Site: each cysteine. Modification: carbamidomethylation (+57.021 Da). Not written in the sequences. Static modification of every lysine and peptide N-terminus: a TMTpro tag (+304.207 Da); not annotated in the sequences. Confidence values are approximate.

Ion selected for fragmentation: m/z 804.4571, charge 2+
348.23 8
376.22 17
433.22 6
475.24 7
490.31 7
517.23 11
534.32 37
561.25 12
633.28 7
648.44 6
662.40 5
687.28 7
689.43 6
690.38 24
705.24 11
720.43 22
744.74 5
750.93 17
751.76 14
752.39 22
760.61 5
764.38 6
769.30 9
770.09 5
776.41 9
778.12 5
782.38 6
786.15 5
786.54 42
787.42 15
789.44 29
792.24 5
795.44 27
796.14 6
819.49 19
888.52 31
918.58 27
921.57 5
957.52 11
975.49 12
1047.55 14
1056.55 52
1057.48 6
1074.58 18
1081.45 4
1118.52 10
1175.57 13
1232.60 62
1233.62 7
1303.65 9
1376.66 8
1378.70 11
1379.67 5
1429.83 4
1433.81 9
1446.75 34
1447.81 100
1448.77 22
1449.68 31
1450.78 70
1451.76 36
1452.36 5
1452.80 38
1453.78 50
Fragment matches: a1 = 348.23, b1 = 376.22, b2 = 433.22, b3 = 490.31, y4-NH3 = 517.23, y4 = 534.32, b4 = 561.25, y5 = 633.28, a5 = 662.40, b5 = 690.38, y6 = 720.43, b6 = 789.44, precursor-H2O²⁺ = 795.44, y7 = 819.49, b7 = 888.52, y8 = 918.58, b8-H2O = 957.52, b8 = 975.49, y9 = 1047.55, b9-H2O = 1056.55, b9-H2O M+1 = 1057.48, b9 = 1074.58, y10 = 1118.52, y11 = 1175.57, y12 = 1232.60, y12 M+1 = 1233.62, b12 = 1433.81
Top candidate: AGGAEVVSVPVYR
Estimated confidence: very strong
Modified residues: only the fixed ones; Matched intensity: 44%; Source protein: Uroporphyrinogen-III synthase / response regulator (KY5_3114c, A0A291Q926); Species: Streptomyces formicae; Measured neutral mass: 1606.900 Da; Order not shown by the fragments: P10-Y12

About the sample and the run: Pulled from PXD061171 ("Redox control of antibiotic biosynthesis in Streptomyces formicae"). organism=Streptomyces formicae. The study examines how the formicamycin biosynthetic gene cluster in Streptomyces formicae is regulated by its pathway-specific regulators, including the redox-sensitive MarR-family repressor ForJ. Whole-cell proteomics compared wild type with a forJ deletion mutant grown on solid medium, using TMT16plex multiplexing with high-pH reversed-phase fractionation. Sample details: material: whole-cell biomass; medium: SFM agar; time: 5 days growth. Peptides were produced with trypsin as the protease. Fragmentation: CID; instrument: Orbitrap Eclipse. The fragment scans are low resolution (about ±0.5 m/z).